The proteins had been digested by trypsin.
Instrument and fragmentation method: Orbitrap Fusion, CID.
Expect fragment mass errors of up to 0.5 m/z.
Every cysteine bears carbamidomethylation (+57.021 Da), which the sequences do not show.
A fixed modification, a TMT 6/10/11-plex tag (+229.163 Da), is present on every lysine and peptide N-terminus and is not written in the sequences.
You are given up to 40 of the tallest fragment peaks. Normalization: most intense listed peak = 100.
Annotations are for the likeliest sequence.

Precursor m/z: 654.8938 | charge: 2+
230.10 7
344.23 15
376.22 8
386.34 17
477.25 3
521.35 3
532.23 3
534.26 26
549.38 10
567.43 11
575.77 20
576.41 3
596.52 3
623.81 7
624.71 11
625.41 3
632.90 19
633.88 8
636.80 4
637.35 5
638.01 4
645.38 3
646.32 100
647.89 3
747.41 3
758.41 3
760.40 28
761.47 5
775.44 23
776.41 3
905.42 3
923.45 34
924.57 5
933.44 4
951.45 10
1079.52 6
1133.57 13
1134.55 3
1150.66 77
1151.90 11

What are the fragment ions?
  376.22 y1 +K
  477.25 y2 +T
  534.26 y3 +G
  760.40 y5 +PE
  923.45 y6 +Y
  386.34 b1 +R
  549.38 b2 +Y
  775.44 b4 +PE
  933.44 b6 +GT
  645.38 y4-18
  532.23 b2-17
  758.41 b4-17
  521.35 a2
  747.41 a4
  761.47 y5 iso1
  776.41 b4 iso1
  924.57 y6 iso1

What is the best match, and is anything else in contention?
RYPEGTK (high, 99%)

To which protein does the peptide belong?
Small ribosomal subunit protein bS1 (rpsA, P0AG69), residues 273 to 279.